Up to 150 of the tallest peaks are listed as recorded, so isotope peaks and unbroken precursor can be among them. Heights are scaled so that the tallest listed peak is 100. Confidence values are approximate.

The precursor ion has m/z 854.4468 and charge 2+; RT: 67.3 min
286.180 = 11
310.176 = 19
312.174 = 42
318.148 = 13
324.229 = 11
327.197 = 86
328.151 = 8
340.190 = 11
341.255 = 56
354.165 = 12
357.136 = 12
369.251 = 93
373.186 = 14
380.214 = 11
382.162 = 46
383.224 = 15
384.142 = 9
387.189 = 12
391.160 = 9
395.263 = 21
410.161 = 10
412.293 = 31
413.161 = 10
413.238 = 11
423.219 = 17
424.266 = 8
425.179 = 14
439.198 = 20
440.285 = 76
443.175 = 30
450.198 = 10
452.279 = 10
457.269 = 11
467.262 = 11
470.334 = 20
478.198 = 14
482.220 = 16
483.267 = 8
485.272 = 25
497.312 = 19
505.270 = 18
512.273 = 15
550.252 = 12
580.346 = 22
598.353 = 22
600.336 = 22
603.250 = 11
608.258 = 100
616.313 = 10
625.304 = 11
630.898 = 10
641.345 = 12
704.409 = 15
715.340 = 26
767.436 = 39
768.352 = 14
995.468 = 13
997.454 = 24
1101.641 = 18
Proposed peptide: ALAIAGTLKFNPETDF - highly likely
PTMs: none | Molecular formula: C79H122N18O24 | Calculated monoisotopic mass: 1706.8879 Da | Precursor error: -5.2 ppm | Backbone bonds with an ion: 7 of 15 | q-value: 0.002
Peak annotations:
ion	m/z
int(PET)	328.151
a4	341.255
b4	369.251
y3	382.162
a5	412.293
b5	440.285
int(PETD)	443.175
b6	497.312
b7-H2O	580.346
b7	598.353
y5	608.258
y8	997.454

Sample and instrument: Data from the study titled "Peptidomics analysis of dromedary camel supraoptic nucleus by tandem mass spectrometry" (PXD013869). Material from Camelus dromedarius was analysed. Seasonal peptidomics of the dromedary camel supraoptic nucleus, part of a study linking hypothalamo-neurohypophyseal system adaptation to summer dehydration. Tissue extracts from summer (n=3) and winter (n=4) animals were pooled by season, fractionated by HPLC, and peptide-containing fractions were characterized by LC-MS/MS for qualitative comparison. Sample conditions: run type: fraction series; material: supraoptic nucleus; setting: winter; extract: aqueous 2,5-dihydroxybenzoic acid extract, C18 HPLC fraction. Protease treatment was omitted before the peptides were measured. Data were collected on impact HD.